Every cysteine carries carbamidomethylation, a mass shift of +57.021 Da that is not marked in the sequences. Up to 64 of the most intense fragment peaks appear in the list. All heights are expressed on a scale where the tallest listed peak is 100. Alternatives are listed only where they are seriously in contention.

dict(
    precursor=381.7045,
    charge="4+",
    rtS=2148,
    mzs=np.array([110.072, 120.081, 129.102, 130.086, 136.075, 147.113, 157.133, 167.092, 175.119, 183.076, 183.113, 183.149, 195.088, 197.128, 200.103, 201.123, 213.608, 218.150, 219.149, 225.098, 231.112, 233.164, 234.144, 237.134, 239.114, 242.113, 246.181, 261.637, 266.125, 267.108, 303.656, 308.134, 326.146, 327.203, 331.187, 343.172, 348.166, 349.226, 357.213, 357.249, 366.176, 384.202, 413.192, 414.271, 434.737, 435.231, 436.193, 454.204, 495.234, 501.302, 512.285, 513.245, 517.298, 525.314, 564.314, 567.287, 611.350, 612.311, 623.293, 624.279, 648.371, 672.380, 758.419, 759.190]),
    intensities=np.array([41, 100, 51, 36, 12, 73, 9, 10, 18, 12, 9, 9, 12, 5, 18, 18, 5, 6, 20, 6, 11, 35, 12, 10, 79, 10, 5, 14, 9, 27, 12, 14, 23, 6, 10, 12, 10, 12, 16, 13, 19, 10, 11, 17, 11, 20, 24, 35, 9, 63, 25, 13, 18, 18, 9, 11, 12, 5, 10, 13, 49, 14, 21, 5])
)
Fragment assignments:
ion	m/z
y1	147.113
y2	246.181
y4	512.285
y5	611.350
y6	758.419
b2	239.114
b3	326.146
b4	454.204
b5	567.287
y1-H2O	129.102
y1-NH3	130.086
y3-H2O	357.213
y7-H2O++	434.737
y7-NH3++	435.231
b3-H2O	308.134
b4-H2O	436.193
internal AQ	200.103
internal HS	225.098
internal VH	237.134
internal HE	267.108
internal VHE-H2O	348.166
internal VHE	366.176
internal FVH	384.202
internal FVHE	513.245
imm. H	110.072
imm. F	120.081
Possible peptides:
1. THSQLAQFVHEVK (confidence 99%)
Modified residues: none
Monoisotopic mass: 1522.7892 Da
Precursor error: -0.2 ppm
Bond coverage: 9 of 12
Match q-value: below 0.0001

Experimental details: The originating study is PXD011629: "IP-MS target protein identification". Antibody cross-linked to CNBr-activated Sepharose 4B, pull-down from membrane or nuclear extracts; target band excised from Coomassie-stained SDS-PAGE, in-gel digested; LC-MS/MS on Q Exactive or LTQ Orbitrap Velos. Sample details: material: SDS-PAGE gel band of immunoprecipitate; treatment: immunoprecipitation with monoclonal antibody; extract: antibody pull-down, in-gel digest. Proteins were subjected to digestion with trypsin. Fragmentation type: HCD.